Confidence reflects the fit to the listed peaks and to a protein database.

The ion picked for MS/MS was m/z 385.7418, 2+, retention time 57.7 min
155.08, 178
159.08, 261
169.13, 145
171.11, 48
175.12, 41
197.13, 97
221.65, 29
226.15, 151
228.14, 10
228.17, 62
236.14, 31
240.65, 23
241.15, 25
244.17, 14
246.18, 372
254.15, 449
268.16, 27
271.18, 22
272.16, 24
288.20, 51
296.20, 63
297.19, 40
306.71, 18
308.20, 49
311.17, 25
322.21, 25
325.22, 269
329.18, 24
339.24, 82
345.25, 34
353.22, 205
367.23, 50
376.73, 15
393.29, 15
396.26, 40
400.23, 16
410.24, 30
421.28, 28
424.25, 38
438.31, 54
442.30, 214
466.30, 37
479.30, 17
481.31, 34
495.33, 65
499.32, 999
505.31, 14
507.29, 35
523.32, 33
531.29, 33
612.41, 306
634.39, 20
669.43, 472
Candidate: TGIGPVVK (0.99)
Molecular formula: C35H63N9O10 | Explained intensity: 76% | Measured neutral mass: 769.469 Da | Order not shown by the fragments: V7-K8
Interpreted peaks:
155.08, 178 GP internal
159.08, 261 b(2)+
169.13, 145 PV-CO internal
171.11, 48 GI internal
175.12, 41 ?
197.13, 97 PV internal
221.65, 29 y(4)++
226.15, 151 ?
228.14, 10 GIG internal
228.17, 62 y(2)-H2O+
236.14, 31 ?
240.65, 23 ?
241.15, 25 ?
244.17, 14 a(3)+
246.18, 372 y(2)+
254.15, 449 b(3)-H2O+
268.16, 27 IGP internal
271.18, 22 ?
272.16, 24 b(3)+
288.20, 51 ?
296.20, 63 PVV internal
297.19, 40 ?
306.71, 18 y(6)++
308.20, 49 ?
311.17, 25 b(4)-H2O+
322.21, 25 ?
325.22, 269 ?
329.18, 24 b(4)+
339.24, 82 ?
345.25, 34 y(3)+
353.22, 205 GPVV internal
367.23, 50 IGPV internal
376.73, 15 precursor-H2O++
393.29, 15 ?
396.26, 40 ?
400.23, 16 ?
410.24, 30 ?
421.28, 28 ?
424.25, 38 ?
438.31, 54 ?
442.30, 214 y(4)+
466.30, 37 ?
479.30, 17 ?
481.31, 34 ?
495.33, 65 ?
499.32, 999 y(5)+
505.31, 14 ?
507.29, 35 b(6)-H2O+
523.32, 33 ?
531.29, 33 ?
612.41, 306 y(6)+
634.39, 20 ?
669.43, 472 y(7)+

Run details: Sample details: organism: Trichodesmium; material: colonies of mixed morphology; setting: open ocean surface, subtropical Atlantic; extract: SDS protein extract, tryptic digest. The protein sample was treated with trypsin for digestion. Data were collected on Q Exactive HF.